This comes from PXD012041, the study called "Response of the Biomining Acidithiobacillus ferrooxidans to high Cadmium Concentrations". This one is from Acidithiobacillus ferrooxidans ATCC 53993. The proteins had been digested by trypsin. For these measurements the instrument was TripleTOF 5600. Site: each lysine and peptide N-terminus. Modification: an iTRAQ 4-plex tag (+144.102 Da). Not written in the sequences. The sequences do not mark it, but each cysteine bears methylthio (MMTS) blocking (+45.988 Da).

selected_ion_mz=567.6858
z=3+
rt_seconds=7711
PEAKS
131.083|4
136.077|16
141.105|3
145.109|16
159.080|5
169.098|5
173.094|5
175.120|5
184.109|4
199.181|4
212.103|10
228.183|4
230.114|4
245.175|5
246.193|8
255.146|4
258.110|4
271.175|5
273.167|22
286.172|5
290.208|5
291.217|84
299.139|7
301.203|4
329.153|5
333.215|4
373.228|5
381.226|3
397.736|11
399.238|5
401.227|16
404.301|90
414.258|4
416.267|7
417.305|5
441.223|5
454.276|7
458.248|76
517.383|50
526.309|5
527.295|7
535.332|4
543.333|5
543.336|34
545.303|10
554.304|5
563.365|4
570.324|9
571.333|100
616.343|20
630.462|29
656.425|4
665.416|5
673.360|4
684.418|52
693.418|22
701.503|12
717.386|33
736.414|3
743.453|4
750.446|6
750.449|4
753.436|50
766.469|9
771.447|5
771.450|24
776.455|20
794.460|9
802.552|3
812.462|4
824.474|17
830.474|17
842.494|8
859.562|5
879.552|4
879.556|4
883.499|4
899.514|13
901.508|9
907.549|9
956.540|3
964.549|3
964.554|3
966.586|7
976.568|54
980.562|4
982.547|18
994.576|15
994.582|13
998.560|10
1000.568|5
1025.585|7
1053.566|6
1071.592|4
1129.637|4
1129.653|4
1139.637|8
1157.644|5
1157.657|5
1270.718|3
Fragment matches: y1 +K at 291.217; y2 +L at 404.301; y3 +L at 517.383; y4 +L at 630.462; y5 +A at 701.503; y6 +T at 802.552; y7 +G at 859.562; b1 +Q at 273.167; b2 +Q at 401.227; b3 +G at 458.248; b4 +I at 571.333; b5 +L at 684.418; b6 +S at 771.447; b7 +A at 842.494; b8 +G at 899.514; b9 +T at 1000.568; b10 +A at 1071.592; b3-NH3 at 441.223; b4-NH3 at 554.304; b6-H2O at 753.436; b7-H2O at 824.474; b9-H2O at 982.547; b10-H2O at 1053.566; a1 at 245.175; a2 at 373.228; a4 at 543.336; a5 at 656.425; a6 at 743.453; int(TA) at 173.094; int(AGT-H2O) at 212.103; int(AGT) at 230.114; cleaved tag at 145.109
Peptide matches:
* QQGILSAGTALLLK | 99%
Matched intensity: 58%
Bonds covered: 13 of 13
Source protein: CbbBc protein (DN052_07920, A0A2W1K411)
Protein's organism: Acidithiobacillus ferrooxidans
Precursor neutral mass: 1700.036 Da
Residues whose order the peaks leave open: none
Further peaks fit a co-eluting peptide: KFETLSYLPALTAEQIR [z=4] - y1 at 175.120; y4 at 545.303; y5 at 616.343; b3 at 693.418; y6 at 717.386; y7 at 830.474; y8 at 901.508; b5 at 907.549; b6 at 994.582; y9 at 998.560; b7 at 1157.644